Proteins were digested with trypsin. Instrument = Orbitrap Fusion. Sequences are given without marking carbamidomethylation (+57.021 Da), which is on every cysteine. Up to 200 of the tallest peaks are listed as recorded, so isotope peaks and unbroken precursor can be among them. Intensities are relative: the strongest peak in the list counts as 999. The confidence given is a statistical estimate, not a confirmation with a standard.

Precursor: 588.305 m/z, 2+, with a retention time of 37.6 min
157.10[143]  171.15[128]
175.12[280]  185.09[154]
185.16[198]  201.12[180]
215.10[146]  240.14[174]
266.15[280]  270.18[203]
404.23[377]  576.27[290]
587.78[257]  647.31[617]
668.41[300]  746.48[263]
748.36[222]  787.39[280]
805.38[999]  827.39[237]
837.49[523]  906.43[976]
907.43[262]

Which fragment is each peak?
175.12 → y1
404.23 → y4
576.27 → y6
647.31 → y7
748.36 → y8
805.38 → y9
906.43 → y10
157.10 → b2
270.18 → b3
907.43 → y10 M+1

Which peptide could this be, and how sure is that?
VGITGTAGDASAR
Match confidence: 0.99

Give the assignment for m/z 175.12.
The peak at m/z 175.12 is y1: the last residue (R), charge 1+.

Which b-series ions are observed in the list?
b2 and b3.

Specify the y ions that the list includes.
y1, y4, y6, y7, y8, y9 and y10.

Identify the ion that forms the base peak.
m/z 805.38 is due to y9, that is, the last 9 residues (GTAGDASAR), charge 1+.